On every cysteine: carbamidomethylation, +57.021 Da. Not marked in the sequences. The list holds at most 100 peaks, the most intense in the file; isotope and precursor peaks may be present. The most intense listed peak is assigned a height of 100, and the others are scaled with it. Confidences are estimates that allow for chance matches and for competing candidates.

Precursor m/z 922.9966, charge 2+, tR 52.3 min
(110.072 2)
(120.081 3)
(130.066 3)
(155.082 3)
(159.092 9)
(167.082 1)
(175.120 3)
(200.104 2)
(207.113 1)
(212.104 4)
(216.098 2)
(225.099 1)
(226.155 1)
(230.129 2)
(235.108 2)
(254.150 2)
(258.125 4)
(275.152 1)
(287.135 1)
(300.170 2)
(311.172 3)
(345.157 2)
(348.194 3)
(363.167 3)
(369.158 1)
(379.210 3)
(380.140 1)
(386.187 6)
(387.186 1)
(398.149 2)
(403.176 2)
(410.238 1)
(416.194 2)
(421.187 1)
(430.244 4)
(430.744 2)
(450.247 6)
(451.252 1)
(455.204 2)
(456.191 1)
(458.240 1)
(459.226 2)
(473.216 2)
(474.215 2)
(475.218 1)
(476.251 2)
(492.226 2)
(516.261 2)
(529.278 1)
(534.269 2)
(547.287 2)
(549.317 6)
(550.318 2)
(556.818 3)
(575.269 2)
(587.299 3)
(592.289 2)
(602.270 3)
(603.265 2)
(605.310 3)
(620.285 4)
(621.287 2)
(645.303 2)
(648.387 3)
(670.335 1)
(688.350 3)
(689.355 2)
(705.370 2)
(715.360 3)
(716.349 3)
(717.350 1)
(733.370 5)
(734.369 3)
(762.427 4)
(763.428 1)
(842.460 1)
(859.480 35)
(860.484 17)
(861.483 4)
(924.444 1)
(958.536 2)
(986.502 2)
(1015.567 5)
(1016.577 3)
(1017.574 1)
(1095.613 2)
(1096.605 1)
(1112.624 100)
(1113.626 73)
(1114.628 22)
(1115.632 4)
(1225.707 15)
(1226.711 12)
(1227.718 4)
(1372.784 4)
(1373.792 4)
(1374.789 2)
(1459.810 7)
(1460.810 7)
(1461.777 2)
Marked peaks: 175.120 y1 +R; 379.210 y3 +GF; 450.247 y4 +A; 549.317 y5 +V; 648.387 y6 +V; 762.427 y7 +N; 859.480 y8 +P; 430.244 y8++; 1015.567 y10 +GV; 1112.624 y11 +P; 556.818 y11++; 1225.707 y12 +L; 1372.784 y13 +F; 1459.810 y14 +S; 258.125 b2 +WA; 386.187 b3 +Q; 473.216 b4 +S; 620.285 b5 +F; 733.370 b6 +L; 842.460 y8-NH3; 369.158 b3-NH3; 455.204 b4-H2O; 456.191 b4-NH3; 602.270 b5-H2O; 715.360 b6-H2O; 716.349 b6-NH3; 230.129 a2; 592.289 a5; 705.370 a6; 155.082 PG internal; 200.104 AQ internal; 207.113 SF-CO internal; 212.104 PN internal; 216.098 QS internal; 235.108 SF internal; 254.150 PGV internal; 287.135 AQS internal; 311.172 VPN internal; 345.157 QSF-H2O internal; 348.194 SFL internal; 363.167 QSF internal; 410.238 VPNV internal; 476.251 QSFL internal; 120.081 Imm-F; 159.092 Imm-W; 430.744 y8++ 13C; 451.252 y4 13C; 550.318 y5 13C; 621.287 b5 13C; 717.350 b6-NH3 13C; 734.369 b6 13C; 763.428 y7 13C; 860.484 y8 13C; 861.483 y8 13C2; 1016.577 y10 13C; 1017.574 y10 13C2; 1113.626 y11 13C; 1114.628 y11 13C2; 1115.632 y11 13C3; 1226.711 y12 13C; 1227.718 y12 13C2; 1373.792 y13 13C; 1374.789 y13 13C2; 1460.810 y14 13C
Sequences that fit:
1) WAQSFLPGVPNVVAGFR (0.99)
Monoisotopic mass: 1843.9733 Da; From protein: Decapping and exoribonuclease protein (DXO, O77932); Taxon: Homo sapiens; Residues whose order the peaks leave open: W1-A2, G8-V9, G15-F16

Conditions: The sample material stems from Homo sapiens. Fragmentation method: HCD.